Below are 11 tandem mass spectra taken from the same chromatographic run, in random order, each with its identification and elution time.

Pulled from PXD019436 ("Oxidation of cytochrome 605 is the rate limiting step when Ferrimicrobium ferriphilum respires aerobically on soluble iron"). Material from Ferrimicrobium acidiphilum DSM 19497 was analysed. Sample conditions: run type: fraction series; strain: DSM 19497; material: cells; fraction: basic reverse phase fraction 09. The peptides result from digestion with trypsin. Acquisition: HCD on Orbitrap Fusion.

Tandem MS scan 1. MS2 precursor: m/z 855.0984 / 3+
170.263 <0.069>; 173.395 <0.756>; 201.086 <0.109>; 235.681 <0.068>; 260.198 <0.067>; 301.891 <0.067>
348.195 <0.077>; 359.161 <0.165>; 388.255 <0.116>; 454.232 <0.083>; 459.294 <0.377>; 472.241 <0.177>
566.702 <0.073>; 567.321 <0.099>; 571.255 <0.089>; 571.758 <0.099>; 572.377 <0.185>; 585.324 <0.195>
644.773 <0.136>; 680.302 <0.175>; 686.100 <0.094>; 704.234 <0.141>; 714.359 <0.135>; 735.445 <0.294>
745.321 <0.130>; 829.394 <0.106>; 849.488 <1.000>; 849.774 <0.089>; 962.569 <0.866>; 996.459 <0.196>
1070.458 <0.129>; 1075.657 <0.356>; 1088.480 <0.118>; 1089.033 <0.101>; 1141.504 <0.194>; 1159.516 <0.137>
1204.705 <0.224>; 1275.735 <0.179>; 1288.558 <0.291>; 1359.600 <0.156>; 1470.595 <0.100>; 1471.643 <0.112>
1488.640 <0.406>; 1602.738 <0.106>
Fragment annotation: 260.198: y2 +IK, 388.255: y3 +Q, 459.294: y4 +A, 572.377: y5 +L, 735.445: y6 +Y, 849.488: y7 +N, 962.569: y8 +I, 1075.657: y9 +I, 1204.705: y10 +E, 1275.735: y11 +A, 359.161: b4, 472.241: b5 +I, 585.324: b6 +I, 714.359: b7 +E, 829.394: b8 +D, 1088.480: b11 +DGS, 1159.516: b12 +A, 1288.558: b13 +E, 1359.600: b14 +A, 1488.640: b15 +E, 454.232: b5-H2O, 567.321: b6-H2O, 1070.458: b11-H2O, 1141.504: b12-H2O, 201.086: internal-AE, 348.195: internal-YLA
Best match: TAGQ(deam)IIEDDGSAEAEIINYLAQIK
Confidence in the match: highly likely
Other possibilities: none found
tR = 49.1 min

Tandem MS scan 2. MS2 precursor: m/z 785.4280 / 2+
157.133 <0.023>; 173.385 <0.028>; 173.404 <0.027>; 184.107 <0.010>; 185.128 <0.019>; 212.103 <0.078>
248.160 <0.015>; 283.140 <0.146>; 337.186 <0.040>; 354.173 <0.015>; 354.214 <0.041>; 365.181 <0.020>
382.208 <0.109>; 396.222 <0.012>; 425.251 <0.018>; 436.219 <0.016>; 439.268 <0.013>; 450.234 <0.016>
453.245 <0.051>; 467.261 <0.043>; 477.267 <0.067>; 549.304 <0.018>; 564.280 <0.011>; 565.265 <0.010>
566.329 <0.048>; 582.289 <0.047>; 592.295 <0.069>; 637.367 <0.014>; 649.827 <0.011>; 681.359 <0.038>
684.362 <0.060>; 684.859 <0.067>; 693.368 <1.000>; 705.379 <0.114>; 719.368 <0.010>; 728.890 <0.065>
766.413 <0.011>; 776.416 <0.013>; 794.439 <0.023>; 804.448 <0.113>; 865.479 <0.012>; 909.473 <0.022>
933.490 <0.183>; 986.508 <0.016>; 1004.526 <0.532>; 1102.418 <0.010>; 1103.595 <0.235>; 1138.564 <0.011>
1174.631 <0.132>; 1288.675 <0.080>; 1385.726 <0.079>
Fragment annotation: 248.160: y2 +TK, 477.267: y4 +TQ, 592.295: y5 +D, 705.379: y6 +I, 804.448: y7 +V, 933.490: y8 +E, 1004.526: y9 +A, 1103.595: y10 +V, 1174.631: y11 +A, 1288.675: y12 +N, 1385.726: y13 +P, 693.368: y13^2+, 728.890: y14^2+ +A, 185.128: b2 +LA, 396.222: b4 +PN, 467.261: b5 +A, 566.329: b6 +V, 637.367: b7 +A, 766.413: b8 +E, 865.479: b9 +V, 986.508: y9-H2O, 684.362: y13-H2O^2+, 684.859: y13-NH3^2+, 450.234: b5-NH3, 549.304: b6-NH3, 157.133: a2, 439.268: a5, 776.416: p-H2O^2+, 184.107: internal-PN-CO, 212.103: internal-PN, 283.140: internal-APN, 382.208: internal-PNAV, 453.245: internal-PNAVA, 582.289: internal-PNAVAE
Best match: LAPNAVAEVIDTQTK
Confidence in the match: almost certain
Other possibilities: none found
tR = 32.3 min

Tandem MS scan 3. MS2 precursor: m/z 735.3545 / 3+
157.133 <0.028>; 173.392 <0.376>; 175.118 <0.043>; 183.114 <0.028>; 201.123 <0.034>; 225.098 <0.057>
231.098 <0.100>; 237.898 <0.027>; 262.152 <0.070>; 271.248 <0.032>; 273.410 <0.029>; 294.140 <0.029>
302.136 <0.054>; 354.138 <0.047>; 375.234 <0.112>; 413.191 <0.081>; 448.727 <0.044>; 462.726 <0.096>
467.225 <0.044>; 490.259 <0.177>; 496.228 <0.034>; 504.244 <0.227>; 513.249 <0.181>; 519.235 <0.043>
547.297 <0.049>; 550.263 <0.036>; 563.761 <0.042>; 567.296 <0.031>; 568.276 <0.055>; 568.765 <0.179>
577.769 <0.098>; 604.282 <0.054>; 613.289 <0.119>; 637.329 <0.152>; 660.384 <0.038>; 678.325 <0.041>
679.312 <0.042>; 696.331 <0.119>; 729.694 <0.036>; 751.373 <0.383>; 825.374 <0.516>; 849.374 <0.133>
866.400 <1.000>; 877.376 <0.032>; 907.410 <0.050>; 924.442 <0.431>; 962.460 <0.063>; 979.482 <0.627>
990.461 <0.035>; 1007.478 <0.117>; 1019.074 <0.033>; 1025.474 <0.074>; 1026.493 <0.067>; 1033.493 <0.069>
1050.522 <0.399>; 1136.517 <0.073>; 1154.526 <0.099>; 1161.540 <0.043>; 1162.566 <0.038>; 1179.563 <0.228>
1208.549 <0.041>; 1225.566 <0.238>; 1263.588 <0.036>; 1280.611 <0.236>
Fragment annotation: 175.118: y1 +R, 262.152: y2 +S, 375.234: y3 +L, 490.259: y4 +D, 637.329: y5 +F, 751.373: y6 +N, 866.400: y7 +D, 979.482: y8 +L, 1050.522: y9 +A, 1179.563: y10 +E, 1280.611: y11 +T, 225.098: b2 +SH, 354.138: b3 +Q(deam), 467.225: b4 +L, 568.276: b5 +T, 696.331: b6 +Q, 825.374: b7 +E, 413.191: b7^2+, 924.442: b8 +V, 462.726: b8^2+, 513.249: b9^2+ +T, 1154.526: b10 +E, 577.769: b10^2+, 1225.566: b11 +A, 613.289: b11^2+, 849.374: y7-NH3, 962.460: y8-NH3, 1033.493: y9-NH3, 1161.540: y10-H2O, 1263.588: y11-NH3, 550.263: b5-H2O, 678.325: b6-H2O, 679.312: b6-NH3, 907.410: b8-NH3, 1007.478: b9-H2O, 504.244: b9-H2O^2+, 1136.517: b10-H2O, 568.765: b10-H2O^2+, 1208.549: b11-NH3, 604.282: b11-H2O^2+, 183.114: internal-VT-H2O, 201.123: internal-VT, 231.098: internal-TE, 302.136: internal-TEA
Best match: SHQ(deam)LTQEVTEALDNFDLSR
Confidence in the match: almost certain
Other possibilities: none found
tR = 40.3 min

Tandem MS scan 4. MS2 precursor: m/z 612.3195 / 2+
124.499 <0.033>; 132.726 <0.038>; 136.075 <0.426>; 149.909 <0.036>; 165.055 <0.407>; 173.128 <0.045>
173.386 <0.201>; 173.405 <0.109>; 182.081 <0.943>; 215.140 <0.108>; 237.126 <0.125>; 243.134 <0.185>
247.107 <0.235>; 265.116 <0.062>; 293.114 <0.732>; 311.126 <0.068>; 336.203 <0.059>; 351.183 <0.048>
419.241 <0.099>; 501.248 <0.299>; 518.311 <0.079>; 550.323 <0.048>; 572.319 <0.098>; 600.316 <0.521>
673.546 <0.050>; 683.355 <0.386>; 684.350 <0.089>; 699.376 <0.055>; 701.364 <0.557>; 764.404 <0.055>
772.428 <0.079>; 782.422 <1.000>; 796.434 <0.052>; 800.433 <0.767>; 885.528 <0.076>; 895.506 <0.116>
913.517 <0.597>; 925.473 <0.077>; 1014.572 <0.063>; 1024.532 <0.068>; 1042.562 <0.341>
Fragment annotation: 182.081: y1 +Y, 311.126: y2 +E, 265.116: b2 +TY, 501.248: b4 +VH, 600.316: b5 +V, 701.364: b6 +T, 351.183: b6^2+, 800.433: b7 +V, 913.517: b8 +L, 1042.562: b9 +E, 293.114: y2-H2O, 247.107: b2-H2O, 683.355: b6-H2O, 782.422: b7-H2O, 895.506: b8-H2O, 237.126: a2, 572.319: a5, 885.528: a8, 1014.572: a9, 215.140: internal-LE-CO, 243.134: internal-LE, 336.203: internal-VHV, 136.075: imm Y
Best match: TYVHVTVLEY
Confidence in the match: almost certain
Other possibilities: none found
tR = 33.0 min

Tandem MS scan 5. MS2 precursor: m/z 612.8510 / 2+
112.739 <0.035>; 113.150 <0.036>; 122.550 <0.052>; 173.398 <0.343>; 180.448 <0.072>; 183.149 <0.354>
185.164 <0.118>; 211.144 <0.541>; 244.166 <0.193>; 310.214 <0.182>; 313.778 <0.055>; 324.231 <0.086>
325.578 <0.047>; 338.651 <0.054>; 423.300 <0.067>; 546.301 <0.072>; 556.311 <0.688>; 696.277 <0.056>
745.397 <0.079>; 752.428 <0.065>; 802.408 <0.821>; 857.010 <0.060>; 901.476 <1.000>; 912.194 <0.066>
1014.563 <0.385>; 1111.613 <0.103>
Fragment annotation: 244.166: y2 +PK, 802.408: y8, 901.476: y9 +V, 1014.563: y10 +I, 1111.613: y11 +P, 556.311: y11^2+, 211.144: b2 +IP, 324.231: b3 +I, 423.300: b4 +V, 752.428: b8, 183.149: a2, 310.214: internal-PIV
Best match: IPIVGANSTQPK
Confidence in the match: almost certain
Other possibilities: none found
tR = 23.8 min

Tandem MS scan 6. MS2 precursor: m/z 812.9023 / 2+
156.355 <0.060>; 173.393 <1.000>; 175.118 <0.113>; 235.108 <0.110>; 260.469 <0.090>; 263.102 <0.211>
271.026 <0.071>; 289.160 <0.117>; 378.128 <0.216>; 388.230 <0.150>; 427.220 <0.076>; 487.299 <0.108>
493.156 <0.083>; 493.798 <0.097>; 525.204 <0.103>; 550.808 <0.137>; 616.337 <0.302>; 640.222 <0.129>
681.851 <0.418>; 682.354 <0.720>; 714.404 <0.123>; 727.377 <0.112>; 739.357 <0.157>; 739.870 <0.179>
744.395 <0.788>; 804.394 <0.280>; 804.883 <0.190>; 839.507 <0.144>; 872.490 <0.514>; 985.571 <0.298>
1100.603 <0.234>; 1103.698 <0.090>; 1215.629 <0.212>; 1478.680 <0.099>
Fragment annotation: 175.118: y1 +R, 289.160: y2 +N, 388.230: y3 +V, 487.299: y4 +V, 616.337: y5 +E, 744.395: y6 +Q, 872.490: y7 +K, 985.571: y8 +L, 1100.603: y9 +D, 550.808: y9^2+, 1215.629: y10 +D, 681.851: y11^2+ +F, 739.357: y12^2+ +D, 263.102: b2 +FD, 525.204: b4 +FD, 640.222: b5 +D, 727.377: y6-NH3, 235.108: a2, 804.394: p-NH3^2+, 378.128: internal-DFD, 493.156: internal-DFDD
Best match: FDFDDLKQEVVNR
Confidence in the match: almost certain
Other possibilities: none found
tR = 34.4 min

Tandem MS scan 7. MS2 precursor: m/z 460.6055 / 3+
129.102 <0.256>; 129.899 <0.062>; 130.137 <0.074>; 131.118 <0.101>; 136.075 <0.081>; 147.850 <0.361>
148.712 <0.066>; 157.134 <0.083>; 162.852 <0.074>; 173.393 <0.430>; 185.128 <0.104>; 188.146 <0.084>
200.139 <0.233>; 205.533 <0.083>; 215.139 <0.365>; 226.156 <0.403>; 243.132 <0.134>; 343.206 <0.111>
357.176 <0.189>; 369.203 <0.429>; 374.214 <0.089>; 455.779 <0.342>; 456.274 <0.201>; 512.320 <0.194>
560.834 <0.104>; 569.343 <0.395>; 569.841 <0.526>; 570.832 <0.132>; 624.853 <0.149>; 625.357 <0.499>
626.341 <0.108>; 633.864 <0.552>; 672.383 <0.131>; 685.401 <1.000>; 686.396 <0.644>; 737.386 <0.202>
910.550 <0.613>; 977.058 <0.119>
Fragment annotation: 374.214: y3 +AQR, 685.401: y6 +PTI, 343.206: y6^2+, 910.550: y8 +PK, 455.779: y8^2+, 512.320: y9^2+ +L, 569.343: y10^2+ +N, 633.864: y11^2+ +Q(deam), 243.132: b2 +LQ(deam), 357.176: b3 +N, 560.834: y10-NH3^2+, 624.853: y11-H2O^2+, 625.357: y11-NH3^2+, 215.139: a2, 157.134: internal-IA-CO, 185.128: internal-IA, 226.156: internal-PK, 569.841: y10^2+ isotope
Best match: LQ(deam)NLPKPTIAQR
Confidence in the match: almost certain
Other possibilities: none found
tR = 23.9 min

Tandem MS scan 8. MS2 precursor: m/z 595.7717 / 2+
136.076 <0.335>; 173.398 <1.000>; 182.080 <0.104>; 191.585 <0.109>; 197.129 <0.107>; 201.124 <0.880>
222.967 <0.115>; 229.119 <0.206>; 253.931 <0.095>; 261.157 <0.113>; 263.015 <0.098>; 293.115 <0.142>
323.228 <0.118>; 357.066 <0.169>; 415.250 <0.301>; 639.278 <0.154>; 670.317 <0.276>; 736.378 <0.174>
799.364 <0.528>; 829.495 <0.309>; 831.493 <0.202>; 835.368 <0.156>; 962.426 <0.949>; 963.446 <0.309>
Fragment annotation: 261.157: y2 +NK, 670.317: y5 +N(deam)FF, 799.364: y6 +E, 962.426: y7 +Y, 229.119: b2 +DL, 201.124: a2, 293.115: internal-YE, 136.076: imm Y
Best match: DLYEN(deam)FFNK
Confidence in the match: highly likely
Other possibilities: none found
tR = 39.1 min

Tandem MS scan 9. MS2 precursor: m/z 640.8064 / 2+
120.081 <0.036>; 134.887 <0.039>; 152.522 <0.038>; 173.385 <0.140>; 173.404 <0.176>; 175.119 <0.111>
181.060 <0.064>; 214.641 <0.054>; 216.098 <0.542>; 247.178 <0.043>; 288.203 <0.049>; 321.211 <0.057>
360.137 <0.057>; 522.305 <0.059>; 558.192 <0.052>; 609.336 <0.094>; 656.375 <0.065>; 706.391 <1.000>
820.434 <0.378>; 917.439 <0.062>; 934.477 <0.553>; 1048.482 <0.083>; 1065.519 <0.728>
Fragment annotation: 175.119: y1 +R, 288.203: y2 +L, 522.305: y4 +SF, 609.336: y5 +S, 706.391: y6 +P, 820.434: y7 +N, 934.477: y8 +N, 1065.519: y9 +M, 216.098: b2 +SQ, 1048.482: y9-NH3, 360.137: internal-MNN, 120.081: imm F
Best match: SQMNNPSSFLR
Confidence in the match: almost certain
Other possibilities: none found
tR = 28.2 min

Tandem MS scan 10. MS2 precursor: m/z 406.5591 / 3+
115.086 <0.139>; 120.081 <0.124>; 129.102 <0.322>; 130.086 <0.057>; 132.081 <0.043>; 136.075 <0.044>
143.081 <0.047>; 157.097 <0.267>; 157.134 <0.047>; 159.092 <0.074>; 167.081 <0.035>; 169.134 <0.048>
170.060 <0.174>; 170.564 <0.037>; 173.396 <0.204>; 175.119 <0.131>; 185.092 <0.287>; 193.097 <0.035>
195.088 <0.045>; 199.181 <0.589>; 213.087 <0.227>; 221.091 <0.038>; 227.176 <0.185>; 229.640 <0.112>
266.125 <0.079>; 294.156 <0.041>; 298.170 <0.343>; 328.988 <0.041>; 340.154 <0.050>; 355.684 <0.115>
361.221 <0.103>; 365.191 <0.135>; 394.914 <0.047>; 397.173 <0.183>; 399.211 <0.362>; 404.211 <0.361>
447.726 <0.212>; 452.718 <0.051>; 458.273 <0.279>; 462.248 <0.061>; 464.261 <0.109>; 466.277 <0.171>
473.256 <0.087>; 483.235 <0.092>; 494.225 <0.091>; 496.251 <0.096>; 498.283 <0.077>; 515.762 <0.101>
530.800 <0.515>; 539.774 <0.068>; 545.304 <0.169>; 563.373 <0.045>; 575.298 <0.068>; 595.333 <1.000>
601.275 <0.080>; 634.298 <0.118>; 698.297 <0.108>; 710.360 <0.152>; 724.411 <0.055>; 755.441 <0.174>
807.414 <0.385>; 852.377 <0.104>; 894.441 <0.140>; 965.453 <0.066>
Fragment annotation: 175.119: y1 +R, 399.211: y3 +SH, 498.283: y4 +V, 595.333: y5 +P, 298.170: y5^2+, 710.360: y6 +D, 355.684: y6^2+, 807.414: y7 +P, 404.211: y7^2+, 894.441: y8 +S, 447.726: y8^2+, 496.251: y9^2+ +P, 227.176: b2 +LL, 199.181: a2, 157.097: internal-PS-CO, 167.081: internal-PS-H2O, 185.092: internal-PS, 213.087: internal-PD, 397.173: internal-PSPD, 494.225: internal-PSPDP
Best match: LLPSPDPVSHR
Confidence in the match: almost certain
Other possibilities: none found
tR = 22.5 min

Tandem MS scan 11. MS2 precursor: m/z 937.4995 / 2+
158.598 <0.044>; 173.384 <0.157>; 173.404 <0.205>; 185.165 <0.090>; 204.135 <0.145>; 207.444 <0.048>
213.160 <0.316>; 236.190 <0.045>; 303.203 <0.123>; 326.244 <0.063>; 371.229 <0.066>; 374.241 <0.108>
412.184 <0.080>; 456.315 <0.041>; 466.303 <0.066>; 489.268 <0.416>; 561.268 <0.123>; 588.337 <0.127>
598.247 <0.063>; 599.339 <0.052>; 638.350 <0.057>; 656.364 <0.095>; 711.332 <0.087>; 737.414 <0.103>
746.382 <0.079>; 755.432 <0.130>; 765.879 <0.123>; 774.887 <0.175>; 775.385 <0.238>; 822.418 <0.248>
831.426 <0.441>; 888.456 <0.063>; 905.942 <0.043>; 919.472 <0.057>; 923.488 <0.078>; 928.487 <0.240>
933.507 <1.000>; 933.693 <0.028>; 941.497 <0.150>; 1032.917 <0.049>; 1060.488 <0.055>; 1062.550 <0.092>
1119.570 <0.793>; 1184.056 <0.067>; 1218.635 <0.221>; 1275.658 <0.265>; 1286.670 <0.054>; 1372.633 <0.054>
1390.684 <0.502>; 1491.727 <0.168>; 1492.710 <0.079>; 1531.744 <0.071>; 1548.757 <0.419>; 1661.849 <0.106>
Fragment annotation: 204.135: y2 +GK, 303.203: y3 +V, 374.241: y4 +A, 489.268: y5 +N(deam), 588.337: y6 +V, 933.507: y9 +PTF, 1062.550: y10 +E, 1119.570: y11 +G, 1218.635: y12 +V, 1275.658: y13 +G, 1390.684: y14 +N(deam), 1491.727: y15 +T, 1548.757: y16 +G, 774.887: y16^2+, 1661.849: y17 +I, 831.426: y17^2+, 213.160: b2 +VL, 326.244: b3 +I, 599.339: b6 +GTN(deam), 656.364: b7 +G, 755.432: b8 +V, 941.497: b10 +GE, 1286.670: b13 +PTF, 1531.744: y16-NH3, 765.879: y16-H2O^2+, 822.418: y17-H2O^2+, 466.303: b5-H2O, 638.350: b7-H2O, 737.414: b8-H2O, 923.488: b10-H2O, 185.165: a2, 928.487: p-H2O^2+, 775.385: y16^2+ isotope
Best match: VLIGTN(deam)GVGEPTFVN(deam)AVGK
Confidence in the match: almost certain
Other possibilities: none found
tR = 35.9 min